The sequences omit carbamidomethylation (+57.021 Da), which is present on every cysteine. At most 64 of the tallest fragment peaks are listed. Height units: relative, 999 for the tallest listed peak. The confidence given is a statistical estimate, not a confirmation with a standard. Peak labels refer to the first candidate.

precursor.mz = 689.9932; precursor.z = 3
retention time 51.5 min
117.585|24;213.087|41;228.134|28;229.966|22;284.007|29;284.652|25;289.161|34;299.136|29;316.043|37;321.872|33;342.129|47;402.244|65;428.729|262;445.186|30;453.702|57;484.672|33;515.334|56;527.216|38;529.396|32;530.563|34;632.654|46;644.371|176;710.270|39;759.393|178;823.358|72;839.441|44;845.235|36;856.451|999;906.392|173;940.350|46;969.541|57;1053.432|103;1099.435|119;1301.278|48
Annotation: {"289.161": "y2 +NR", "402.244": "y3 +L", "515.334": "y4 +I", "644.371": "y5 +E", "759.393": "y6 +D", "856.451": "y7 +P", "428.729": "y7^2", "969.541": "y8 +L", "1099.435": "b9", "213.087": "internal PD", "228.134": "internal LN", "342.129": "internal PDE"}
Peptide matches:
#1 [Carbamyl]-N[Deamidated]DDHDLLTMLPDEILNR 0.90
Modified residues: carbamylation on the N-terminus and deamidation on N1
Formula: C86H138N24O33S
Precursor mass error: -0.1 ppm
Explained intensity: 67%
Bonds covered: 7 of 16
Source protein: Factor associated with metabolism and energy (CCDC198, Q9NVL8)
Protein positions: 200-216
Measured neutral mass: 2066.958 Da
Order not fixed by the main ion series: N1-M9, N16-R17

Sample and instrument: Taxonomy: Homo sapiens. Peptides were generated by digestion with trypsin. Acquired with HCD fragmentation.